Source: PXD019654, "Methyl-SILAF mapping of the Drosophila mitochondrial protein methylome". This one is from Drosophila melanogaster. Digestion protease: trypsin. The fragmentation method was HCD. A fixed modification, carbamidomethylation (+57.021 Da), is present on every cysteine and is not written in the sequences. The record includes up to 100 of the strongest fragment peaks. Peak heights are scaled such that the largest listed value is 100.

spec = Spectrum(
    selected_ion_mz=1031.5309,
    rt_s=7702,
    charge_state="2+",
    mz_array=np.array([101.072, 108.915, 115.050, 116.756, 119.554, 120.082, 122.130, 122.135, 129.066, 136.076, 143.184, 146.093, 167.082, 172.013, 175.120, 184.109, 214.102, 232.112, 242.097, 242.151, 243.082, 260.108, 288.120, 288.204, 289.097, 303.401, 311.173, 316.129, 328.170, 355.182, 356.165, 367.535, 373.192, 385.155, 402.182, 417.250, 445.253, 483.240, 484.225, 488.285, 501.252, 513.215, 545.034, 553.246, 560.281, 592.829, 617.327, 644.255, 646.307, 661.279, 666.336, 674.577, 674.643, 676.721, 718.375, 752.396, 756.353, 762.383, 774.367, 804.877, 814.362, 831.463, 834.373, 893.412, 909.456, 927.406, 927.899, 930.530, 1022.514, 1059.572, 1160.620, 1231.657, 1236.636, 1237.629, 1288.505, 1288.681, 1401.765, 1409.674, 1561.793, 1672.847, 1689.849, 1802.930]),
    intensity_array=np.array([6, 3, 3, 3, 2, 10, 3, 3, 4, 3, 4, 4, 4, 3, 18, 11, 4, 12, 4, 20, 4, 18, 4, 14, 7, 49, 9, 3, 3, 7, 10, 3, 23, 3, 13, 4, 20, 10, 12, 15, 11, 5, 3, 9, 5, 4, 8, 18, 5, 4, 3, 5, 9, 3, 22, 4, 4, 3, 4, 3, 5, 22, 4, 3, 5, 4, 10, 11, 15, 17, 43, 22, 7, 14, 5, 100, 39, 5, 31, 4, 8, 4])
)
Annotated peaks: y1 +R = 175.120, y2 +I = 288.204, y3 +E = 417.250, y4 +A = 488.285, y5 +E = 617.327, y6 +T = 718.375, y7 +L = 831.463, y8 +V = 930.530, y9 +E = 1059.572, y10 +T = 1160.620, y11 +A = 1231.657, y12 +G = 1288.681, y13 +L = 1401.765, y14 +C = 1561.793, y15 +Q = 1689.849, y16 +L = 1802.930, b2 +QM = 260.108, b3 +L = 373.192, b4 +Q = 501.252, b5 +C = 661.279, b6 +L = 774.367, b2-H2O = 242.097, b2-NH3 = 243.082, b3-H2O = 355.182, b3-NH3 = 356.165, b4-H2O = 483.240, b4-NH3 = 484.225, b5-NH3 = 644.255, b6-H2O = 756.353, b7-NH3 = 814.362, a1 = 101.072, a2 = 232.112, precursor-H2O++ = 1022.514, internal-GA = 129.066, internal-LQ = 242.151, internal-QC = 289.097, internal-LQC = 402.182
Likeliest peptide: QMLQCLGATEVLTEAEIR
Estimated confidence: 0.90
Other possibilities: none in contention
Formula: C86H148N24O30S2
Theoretical neutral mass: 2061.0235 Da
Intensity explained: 68%
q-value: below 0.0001
Residues whose order the peaks leave open: Q1-M2